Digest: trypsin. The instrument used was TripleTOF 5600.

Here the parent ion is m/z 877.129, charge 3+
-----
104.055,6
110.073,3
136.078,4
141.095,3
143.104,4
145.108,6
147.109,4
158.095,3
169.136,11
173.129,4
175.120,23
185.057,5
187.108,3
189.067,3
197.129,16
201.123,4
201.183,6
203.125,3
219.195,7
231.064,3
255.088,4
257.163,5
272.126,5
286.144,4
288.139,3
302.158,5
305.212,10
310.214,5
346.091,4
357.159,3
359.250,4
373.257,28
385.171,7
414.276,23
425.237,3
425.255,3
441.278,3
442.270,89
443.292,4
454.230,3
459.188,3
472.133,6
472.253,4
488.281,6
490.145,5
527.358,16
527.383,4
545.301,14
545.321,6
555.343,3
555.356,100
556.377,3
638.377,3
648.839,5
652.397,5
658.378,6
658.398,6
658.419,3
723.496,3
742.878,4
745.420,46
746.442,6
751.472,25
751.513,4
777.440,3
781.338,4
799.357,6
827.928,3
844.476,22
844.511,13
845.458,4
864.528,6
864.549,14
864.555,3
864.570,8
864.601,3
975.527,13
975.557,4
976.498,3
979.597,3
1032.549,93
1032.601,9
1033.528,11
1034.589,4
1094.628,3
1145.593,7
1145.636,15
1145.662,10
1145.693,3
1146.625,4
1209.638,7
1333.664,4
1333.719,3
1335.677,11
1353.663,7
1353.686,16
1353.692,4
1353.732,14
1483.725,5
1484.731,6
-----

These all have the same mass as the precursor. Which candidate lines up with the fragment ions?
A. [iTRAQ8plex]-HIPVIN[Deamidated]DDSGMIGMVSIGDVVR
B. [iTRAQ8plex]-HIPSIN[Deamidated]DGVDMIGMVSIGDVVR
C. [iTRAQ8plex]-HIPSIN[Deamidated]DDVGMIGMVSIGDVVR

A, i.e. [iTRAQ8plex]-HIPVIN[Deamidated]DDSGMIGMVSIGDVVR. Ion types: b and y; matched: 24 for A, 17 for B and 19 for C.

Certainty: 0.98
Marked peaks: 555.356 (b2), 1032.549 (y10), 442.270 (b1), 745.420 (y7), 373.257 (y3), 751.472 (b4), 175.120 (y1), 414.276 (a1), 844.476 (y8), 197.129 (internal PV), 527.358 (a2), 1145.636 (y11), 545.301 (y5), 975.527 (y9), 1335.677 (b10-H2O), 305.212 (whole tag), 1209.638 (b8), 104.055 (Imm-M), 488.281 (y4), 658.398 (y6), 1484.731 (b11), 652.397 (b3), 257.163 (y2-NH3), 310.214 (internal IPV), 648.839 (b9++), 173.129 (internal SI-CO), 1353.692 (b10), 742.878 (b11++), 201.123 (internal SI), 1094.628 (b7), 1333.719 (y13), 864.555 (b5), 158.095 (y1-NH3), 110.073 (Imm-H), 288.139 (internal GMV), 425.237 (internal PVIN[Deamidated]), 189.067 (internal GM), 827.928 (b13++), 979.597 (b6), 187.108 (internal VS)